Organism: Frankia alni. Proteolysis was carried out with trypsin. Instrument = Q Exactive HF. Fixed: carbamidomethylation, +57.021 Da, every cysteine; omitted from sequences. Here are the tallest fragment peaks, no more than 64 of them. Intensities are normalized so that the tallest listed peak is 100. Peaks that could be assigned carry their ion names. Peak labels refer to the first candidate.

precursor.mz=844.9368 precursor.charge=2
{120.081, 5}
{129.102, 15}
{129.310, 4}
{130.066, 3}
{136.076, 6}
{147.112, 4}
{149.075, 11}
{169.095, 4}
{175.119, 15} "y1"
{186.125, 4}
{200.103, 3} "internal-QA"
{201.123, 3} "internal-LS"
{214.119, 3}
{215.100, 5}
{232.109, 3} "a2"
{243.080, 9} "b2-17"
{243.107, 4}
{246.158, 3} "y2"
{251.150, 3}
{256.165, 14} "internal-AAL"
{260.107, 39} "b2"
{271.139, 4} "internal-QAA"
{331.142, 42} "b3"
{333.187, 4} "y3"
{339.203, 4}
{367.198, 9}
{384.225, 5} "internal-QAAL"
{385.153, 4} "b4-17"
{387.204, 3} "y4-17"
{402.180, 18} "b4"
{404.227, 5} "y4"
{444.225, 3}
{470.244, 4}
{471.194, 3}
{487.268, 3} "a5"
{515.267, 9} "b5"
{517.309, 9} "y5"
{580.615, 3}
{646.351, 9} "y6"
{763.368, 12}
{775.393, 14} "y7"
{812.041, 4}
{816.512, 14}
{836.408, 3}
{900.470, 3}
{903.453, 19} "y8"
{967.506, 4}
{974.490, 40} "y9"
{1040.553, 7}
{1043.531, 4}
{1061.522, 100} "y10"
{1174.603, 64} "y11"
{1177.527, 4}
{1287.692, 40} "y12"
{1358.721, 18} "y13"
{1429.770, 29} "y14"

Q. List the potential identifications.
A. MQAALLSAQEELASAR (prob. 0.99)

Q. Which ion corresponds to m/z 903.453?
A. m/z 903.453 is identified as y8, representing the last 8 residues (QEELASAR), charge 1+.

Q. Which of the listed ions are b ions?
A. b2, b3, b4 and b5.